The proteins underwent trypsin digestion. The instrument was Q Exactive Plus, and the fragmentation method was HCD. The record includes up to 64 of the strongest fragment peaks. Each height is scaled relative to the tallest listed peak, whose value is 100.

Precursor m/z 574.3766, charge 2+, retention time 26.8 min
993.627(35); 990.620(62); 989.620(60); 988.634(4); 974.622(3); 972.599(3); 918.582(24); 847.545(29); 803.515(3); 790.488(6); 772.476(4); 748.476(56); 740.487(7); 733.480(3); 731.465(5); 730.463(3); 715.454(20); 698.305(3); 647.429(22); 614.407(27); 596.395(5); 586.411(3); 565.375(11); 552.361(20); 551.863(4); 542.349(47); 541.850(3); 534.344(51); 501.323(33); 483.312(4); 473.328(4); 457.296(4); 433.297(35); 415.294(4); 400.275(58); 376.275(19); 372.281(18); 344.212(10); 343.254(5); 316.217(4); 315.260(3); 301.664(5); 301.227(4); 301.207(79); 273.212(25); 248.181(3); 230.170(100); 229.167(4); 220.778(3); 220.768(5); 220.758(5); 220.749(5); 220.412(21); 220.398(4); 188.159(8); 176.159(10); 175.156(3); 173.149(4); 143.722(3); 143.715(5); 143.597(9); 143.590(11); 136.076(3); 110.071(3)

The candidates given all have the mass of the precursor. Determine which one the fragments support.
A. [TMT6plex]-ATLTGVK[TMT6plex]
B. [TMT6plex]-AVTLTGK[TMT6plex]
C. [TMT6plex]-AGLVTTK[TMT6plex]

The answer is B, [TMT6plex]-AVTLTGK[TMT6plex]. The counts of b and y ions that match are 4 for A, 12 for B and 4 for C.

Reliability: 0.99
Peak assignments:
230.170 tag ion
301.207 b1
400.275 b2
748.476 y5
534.344 y3
433.297 y2
501.323 b3
847.545 y6
614.407 b4
273.212 a1
647.429 y4
715.454 b5
376.275 y1
372.281 a2
565.375 precursor-H2O 2+
596.395 b4-H2O
473.328 a3
772.476 b6
483.312 b3-H2O
730.463 y5-H2O
586.411 a4